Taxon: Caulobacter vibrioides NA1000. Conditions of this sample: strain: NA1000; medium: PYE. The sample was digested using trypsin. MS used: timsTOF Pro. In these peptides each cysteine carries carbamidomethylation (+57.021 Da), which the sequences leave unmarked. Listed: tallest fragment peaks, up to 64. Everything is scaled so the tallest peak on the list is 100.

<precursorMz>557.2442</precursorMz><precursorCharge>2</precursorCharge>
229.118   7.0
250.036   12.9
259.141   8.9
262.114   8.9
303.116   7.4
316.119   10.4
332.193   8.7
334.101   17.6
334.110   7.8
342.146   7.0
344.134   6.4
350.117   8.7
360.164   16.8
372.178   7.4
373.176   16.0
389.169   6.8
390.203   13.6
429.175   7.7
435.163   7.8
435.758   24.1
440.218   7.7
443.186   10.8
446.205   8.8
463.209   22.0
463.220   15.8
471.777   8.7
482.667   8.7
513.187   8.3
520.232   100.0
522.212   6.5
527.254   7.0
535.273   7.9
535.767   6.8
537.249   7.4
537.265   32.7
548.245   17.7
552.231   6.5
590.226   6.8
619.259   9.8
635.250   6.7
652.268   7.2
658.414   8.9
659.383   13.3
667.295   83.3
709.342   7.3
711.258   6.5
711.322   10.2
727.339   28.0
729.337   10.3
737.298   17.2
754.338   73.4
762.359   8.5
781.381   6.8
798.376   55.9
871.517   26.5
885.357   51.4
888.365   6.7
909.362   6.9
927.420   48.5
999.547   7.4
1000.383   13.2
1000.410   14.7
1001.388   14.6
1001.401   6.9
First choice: LDMSFGQCR
Reliability: 0.99
Calculated mass: 1112.4743 Da | Matched intensity: 42% | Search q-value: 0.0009 | Source protein: UrcA family protein (CCNA_03906, A0A0H3IFN4) | Residues: 76-84 | Organism: Caulobacter vibrioides | Precursor neutral mass: 1112.474 Da | Peptide ends: one end was not made by the enzyme | Stretches of unproven order: Q7-R9
Interpreted peaks: b2 (229.118), int. DMS (334.110), b3-H2O (342.146), b3 (360.164), b4-H2O (429.175), y7^2+ (443.186), y3 (463.209), y4 (520.232), parent-H2O^2+ (548.245), y5 (667.295), y6-NH3 (737.298), y6 (754.338), y7 (885.357), y8 (1000.410)